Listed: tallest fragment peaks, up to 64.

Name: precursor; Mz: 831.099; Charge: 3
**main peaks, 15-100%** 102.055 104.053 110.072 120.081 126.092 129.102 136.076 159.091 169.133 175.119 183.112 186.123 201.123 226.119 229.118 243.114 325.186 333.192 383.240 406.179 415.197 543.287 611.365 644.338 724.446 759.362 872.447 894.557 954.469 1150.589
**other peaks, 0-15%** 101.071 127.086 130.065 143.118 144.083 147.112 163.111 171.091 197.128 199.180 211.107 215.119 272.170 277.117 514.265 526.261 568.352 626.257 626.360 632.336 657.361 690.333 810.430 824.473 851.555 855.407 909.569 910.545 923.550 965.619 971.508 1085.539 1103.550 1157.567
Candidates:
#1 DLFAK(fo)HDVPVLAGEVIDTPEAAR | moderate
Annotation:
imm E 102.06
imm H 110.07
imm F 120.08
internal VP-CO 169.13
y1 175.12
internal VP 197.13
a2 201.12
b2-H2O 211.11
b2 229.12
b9++ 526.26
y5 543.29
b11++ 632.34
y6 644.34
y7 759.36
b15++ 810.43
b7 855.41
y8 872.45
b8 954.47
y9 971.51
b10 1150.59
y11 1157.57

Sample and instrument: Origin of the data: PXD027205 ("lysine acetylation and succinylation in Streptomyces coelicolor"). The origin of the sample is Streptomyces coelicolor. Experimental condition: strain: M145; material: mycelium cells; medium: TSB with 50 mM glucose; time: log phase, 2 days. Digestion of the proteins employed trypsin. Data were collected with HCD fragmentation on Q Exactive HF-X.